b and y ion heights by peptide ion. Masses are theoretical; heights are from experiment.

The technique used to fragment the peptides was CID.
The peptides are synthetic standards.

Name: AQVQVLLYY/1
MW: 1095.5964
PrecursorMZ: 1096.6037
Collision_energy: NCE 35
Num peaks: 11
345.1445 1 y2
427.2299 1 b4
458.2286 1 y3
526.2984 3 b5
639.3824 7 b6
670.3810 2 y5
752.4665 37 b7
798.4396 2 y6
897.5081 9 y7
915.5298 100 b8
1025.5667 1 y8

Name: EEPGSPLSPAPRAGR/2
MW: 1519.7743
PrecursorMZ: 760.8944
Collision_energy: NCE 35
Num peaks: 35
232.1404 1 y2
259.0925 1 b2
303.1775 1 y3
356.1452 1 b3
362.7143 1 y7++
406.2303 1 y8++
413.1667 1 b4
459.2786 1 y4
500.1987 1 b5
511.2987 6 y10++
554.8147 2 y11++
556.3314 3 y5
583.3254 1 y12++
597.2515 1 b6
609.8093 1 b12++
627.3685 3 y6
631.8518 100 y13++
645.3279 1 b13++
673.8386 1 b14++
696.3731 18 y14++
710.3356 1 b7
724.4213 5 y7
797.3676 1 b8
811.4533 2 y8
894.4203 2 b9
924.5374 1 y9
965.4575 1 b10
1021.5901 3 y10
1108.6222 1 y11
1165.6437 1 y12
1218.6113 1 b12
1262.6964 1 y13
1289.6484 1 b13
1346.6699 2 b14
1391.7390 1 y14

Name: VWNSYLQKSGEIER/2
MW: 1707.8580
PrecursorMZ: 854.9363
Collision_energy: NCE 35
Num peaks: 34
286.1550 7 b2
304.1616 3 y2
400.1979 7 b3
409.7220 1 y7++
417.2456 16 y3
473.7513 4 y8++
487.2299 6 b4
530.2933 4 y9++
546.2882 5 y4
582.2958 1 b10++
603.3097 35 y5
611.8250 5 y10++
646.8171 3 b11++
650.2933 8 b5
655.3409 16 y11++
690.3417 100 y6
712.3624 68 y12++
763.3774 11 b6
767.8804 2 b13++
805.4021 30 y13++
818.4366 68 y7
891.4359 11 b7
946.4952 64 y8
1019.5309 3 b8
1059.5793 76 y9
1106.5629 12 b9
1163.5844 1 b10
1222.6426 27 y10
1292.6270 11 b11
1309.6747 29 y11
1405.7111 3 b12
1423.7175 24 y12
1534.7537 5 b13
1609.7969 1 y13

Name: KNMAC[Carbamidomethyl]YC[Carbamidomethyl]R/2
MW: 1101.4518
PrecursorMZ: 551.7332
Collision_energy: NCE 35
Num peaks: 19
175.1190 13 y1
223.1150 2 b4++
243.1452 5 b2
303.1303 20 b5++
335.1496 3 y2
365.1440 3 y5++
374.1856 4 b3
430.6642 5 y6++
445.2228 9 b4
464.6773 6 b7++
487.6857 12 y7++
498.2129 33 y3
605.2534 4 b5
658.2436 36 y4
729.2807 49 y5
768.3168 4 b6
860.3212 58 y6
928.3474 15 b7
974.3641 100 y7

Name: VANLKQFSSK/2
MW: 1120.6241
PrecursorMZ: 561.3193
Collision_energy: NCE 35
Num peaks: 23
171.1128 4 b2
234.1448 6 y2
263.6710 1 b5++
285.1557 24 b3
298.6556 1 y5++
321.1768 10 y3
362.7030 1 y6++
398.2398 13 b4
419.2451 5 y7++
468.2453 27 y4
476.2665 100 y8++
488.2665 1 b9++
511.7851 77 y9++
526.3348 3 b5
596.3038 34 y5
654.3933 8 b6
724.3988 60 y6
801.4617 11 b7
837.4828 24 y7
888.4938 12 b8
951.5258 24 y8
975.5258 10 b9
1022.5629 2 y9

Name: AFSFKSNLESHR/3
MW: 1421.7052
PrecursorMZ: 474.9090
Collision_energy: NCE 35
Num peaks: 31
156.5926 1 y2++
175.1190 5 y1
200.1086 3 y3++
219.1128 10 b2
264.6299 2 y4++
291.1577 1 b5++
306.1448 4 b3
312.1779 4 y2
321.1719 2 y5++
334.6738 1 b6++
391.6952 2 b7++
399.2099 18 y3
421.7094 4 y7++
448.2372 8 b8++
453.2133 28 b4
485.7569 4 y8++
512.7585 3 b9++
528.2525 12 y4
556.2745 3 b10++
559.2911 19 y9++
581.3082 8 b5
602.8071 100 y10++
624.8040 4 b11++
641.3365 2 y5
668.3402 4 b6
676.3413 7 y11++
755.3795 7 y6
782.3832 4 b7
842.4115 1 y7
895.4672 2 b8
1024.5098 1 b9

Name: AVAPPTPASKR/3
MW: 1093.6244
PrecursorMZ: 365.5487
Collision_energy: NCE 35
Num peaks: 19
171.1128 11 b2
175.1190 1 y1
195.6266 1 y3++
242.1499 5 b3
279.6715 1 y5++
303.2139 1 y2
330.1954 1 y6++
339.2027 1 b4
378.7218 1 y7++
390.2459 1 y3
427.2481 27 y8++
460.7636 1 b10++
461.2831 1 y4
462.7667 100 y9++
512.3009 1 y10++
537.3031 1 b6
558.3358 1 y5
659.3835 1 y6
756.4363 1 y7

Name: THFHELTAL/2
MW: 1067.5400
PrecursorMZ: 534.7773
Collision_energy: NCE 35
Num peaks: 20
203.1390 8 y2
239.1139 6 b2
262.1242 1 b4++
304.1867 6 y3
326.6455 1 b5++
383.1876 4 b6++
386.1823 2 b3
415.7240 2 y7++
417.2708 2 y4
433.7114 33 b7++
469.2299 100 b8++
484.2534 2 y8++
523.2412 4 b4
546.3134 1 y5
652.2838 5 b5
683.3723 1 y6
765.3679 18 b6
830.4407 10 y7
866.4155 15 b7
937.4526 6 b8